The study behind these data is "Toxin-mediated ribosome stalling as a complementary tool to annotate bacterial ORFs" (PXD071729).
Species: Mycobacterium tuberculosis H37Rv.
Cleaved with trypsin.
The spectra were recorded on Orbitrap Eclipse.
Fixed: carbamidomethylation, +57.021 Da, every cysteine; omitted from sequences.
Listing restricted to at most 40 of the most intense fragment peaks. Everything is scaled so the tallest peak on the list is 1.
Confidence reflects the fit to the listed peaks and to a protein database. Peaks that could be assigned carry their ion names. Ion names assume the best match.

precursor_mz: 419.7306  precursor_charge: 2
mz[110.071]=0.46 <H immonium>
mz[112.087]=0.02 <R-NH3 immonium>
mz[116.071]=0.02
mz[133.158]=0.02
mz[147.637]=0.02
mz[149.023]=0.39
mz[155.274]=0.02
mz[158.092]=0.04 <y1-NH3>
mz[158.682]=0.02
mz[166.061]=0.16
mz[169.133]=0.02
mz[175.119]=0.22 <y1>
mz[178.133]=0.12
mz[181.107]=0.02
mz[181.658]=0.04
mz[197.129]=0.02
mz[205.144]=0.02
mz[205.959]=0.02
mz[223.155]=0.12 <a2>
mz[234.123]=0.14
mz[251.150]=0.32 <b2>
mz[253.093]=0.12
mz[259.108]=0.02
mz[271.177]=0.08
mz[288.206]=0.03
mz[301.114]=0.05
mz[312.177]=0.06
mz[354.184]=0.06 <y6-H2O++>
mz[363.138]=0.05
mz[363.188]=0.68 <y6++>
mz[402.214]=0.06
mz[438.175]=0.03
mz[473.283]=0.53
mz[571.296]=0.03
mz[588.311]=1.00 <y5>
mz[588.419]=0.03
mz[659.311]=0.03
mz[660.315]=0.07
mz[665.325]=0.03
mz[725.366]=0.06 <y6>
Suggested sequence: LHQPSTR
ID confidence: fair
Next best: nothing close
Measured neutral mass: 837.447 Da